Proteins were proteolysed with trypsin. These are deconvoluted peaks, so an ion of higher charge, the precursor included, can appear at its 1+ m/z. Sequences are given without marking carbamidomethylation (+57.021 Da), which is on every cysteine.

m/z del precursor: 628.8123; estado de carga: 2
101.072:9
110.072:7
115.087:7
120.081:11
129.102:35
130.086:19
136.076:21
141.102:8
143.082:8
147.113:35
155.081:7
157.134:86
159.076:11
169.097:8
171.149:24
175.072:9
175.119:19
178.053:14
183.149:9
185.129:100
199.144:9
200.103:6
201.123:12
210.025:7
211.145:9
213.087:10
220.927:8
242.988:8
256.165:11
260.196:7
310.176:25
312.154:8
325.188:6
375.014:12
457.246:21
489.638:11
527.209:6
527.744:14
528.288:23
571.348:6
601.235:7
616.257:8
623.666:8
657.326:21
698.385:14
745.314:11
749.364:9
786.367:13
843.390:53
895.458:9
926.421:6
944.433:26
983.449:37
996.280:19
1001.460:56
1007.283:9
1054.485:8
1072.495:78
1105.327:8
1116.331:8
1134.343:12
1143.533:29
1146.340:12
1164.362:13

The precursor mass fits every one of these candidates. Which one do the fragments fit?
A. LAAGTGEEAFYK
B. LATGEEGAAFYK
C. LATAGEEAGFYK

A, which is LAAGTGEEAFYK. Matched b and y fragment ions: 13 for A, 7 for B and 7 for C.

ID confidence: near certain, 99%
Assignments:
- 115.087: internal AA-CO
- 120.081: imm F
- 129.102: y1-H2O
- 130.086: y1-NH3
- 136.076: imm Y
- 143.082: internal AA
- 147.113: y1
- 157.134: a2
- 159.076: internal GT
- 185.129: b2
- 200.103: internal AAG
- 256.165: b3
- 310.176: y2
- 457.246: y3
- 527.744: y10-H2O(2+)
- 528.288: y4
- 657.326: y5
- 786.367: y6
- 843.390: y7
- 926.421: y8-H2O
- 944.433: y8
- 983.449: y9-H2O
- 1001.460: y9
- 1054.485: y10-H2O
- 1072.495: y10
- 1143.533: y11